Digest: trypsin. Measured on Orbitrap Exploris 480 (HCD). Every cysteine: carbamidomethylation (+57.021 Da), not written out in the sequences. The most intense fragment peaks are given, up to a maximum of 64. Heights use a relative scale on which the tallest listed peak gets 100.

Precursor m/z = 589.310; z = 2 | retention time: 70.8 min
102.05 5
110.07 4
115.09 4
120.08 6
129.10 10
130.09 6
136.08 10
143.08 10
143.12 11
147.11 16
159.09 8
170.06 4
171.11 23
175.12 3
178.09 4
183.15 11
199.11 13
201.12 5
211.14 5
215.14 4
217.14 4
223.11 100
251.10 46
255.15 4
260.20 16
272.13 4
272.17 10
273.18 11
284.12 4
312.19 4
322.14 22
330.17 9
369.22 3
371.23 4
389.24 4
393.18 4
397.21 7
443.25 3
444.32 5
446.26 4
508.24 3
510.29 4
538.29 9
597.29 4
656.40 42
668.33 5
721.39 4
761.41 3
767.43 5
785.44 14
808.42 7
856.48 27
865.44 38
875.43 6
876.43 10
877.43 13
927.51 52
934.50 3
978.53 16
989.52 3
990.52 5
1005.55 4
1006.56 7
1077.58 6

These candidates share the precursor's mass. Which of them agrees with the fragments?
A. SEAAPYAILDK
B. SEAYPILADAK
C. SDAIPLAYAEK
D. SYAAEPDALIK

Answer: D (SYAAEPDALIK). Matches among the b and y ions: 1 for A, 1 for B, 1 for C and 10 for D.

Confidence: 0.99
Marked peaks: 147.11: y1 | 260.20: y2 | 444.32: y4 | 656.40: y6 | 785.44: y7 | 856.48: y8 | 927.51: y9 | 251.10: b2 | 322.14: b3 | 393.18: b4 | 129.10: y1-H2O | 130.09: y1-NH3 | 767.43: y7-H2O | 223.11: a2 | 115.09: internal AA-CO | 143.08: internal AA | 272.13: internal AAE | 397.21: internal PDAL | 510.29: internal PDALI | 102.05: E immonium | 136.08: Y immonium